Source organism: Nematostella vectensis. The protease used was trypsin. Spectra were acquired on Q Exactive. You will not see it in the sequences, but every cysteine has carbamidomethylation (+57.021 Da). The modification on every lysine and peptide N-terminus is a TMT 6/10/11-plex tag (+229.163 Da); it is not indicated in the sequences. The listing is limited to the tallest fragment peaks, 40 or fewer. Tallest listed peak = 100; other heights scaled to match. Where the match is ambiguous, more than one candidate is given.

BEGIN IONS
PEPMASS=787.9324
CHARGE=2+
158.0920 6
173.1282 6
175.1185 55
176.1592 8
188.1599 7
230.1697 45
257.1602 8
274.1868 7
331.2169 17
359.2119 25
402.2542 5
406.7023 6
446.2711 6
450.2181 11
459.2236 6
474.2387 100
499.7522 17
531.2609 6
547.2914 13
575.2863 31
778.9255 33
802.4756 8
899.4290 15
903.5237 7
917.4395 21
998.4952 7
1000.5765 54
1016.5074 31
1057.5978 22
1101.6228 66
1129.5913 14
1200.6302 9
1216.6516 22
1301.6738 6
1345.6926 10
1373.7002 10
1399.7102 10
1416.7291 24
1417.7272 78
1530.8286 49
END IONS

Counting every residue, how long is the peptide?
13 amino acid residues.

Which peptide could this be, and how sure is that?
EDTPTGSVIATVR
Confidence: 0.99
Competing matches: nothing close

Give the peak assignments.
158.0920 y1-NH3 | 175.1185 y1 | 230.1697 cleaved tag | 257.1602 y2-NH3 | 274.1868 y2 | 331.2169 a1 | 359.2119 b1 | 446.2711 y4 | 474.2387 b2 | 547.2914 a3 | 575.2863 b3 | 778.9255 parent-H2O++ | 802.4756 y8 | 899.4290 b7-H2O | 903.5237 y9 | 917.4395 b7 | 998.4952 b8-H2O | 1000.5765 y10 | 1016.5074 b8 | 1101.6228 y11 | 1129.5913 b9 | 1200.6302 b10 | 1216.6516 y12 | 1301.6738 b11

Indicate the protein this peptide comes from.
Cadherin 1 (A0A4Y6A8A5), residues 1744 to 1756; the same sequence is also encoded elsewhere (other genes: 1).

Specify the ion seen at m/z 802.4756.
m/z 802.4756 = y8; the last 8 residues (GSVIATVR), charge 1+.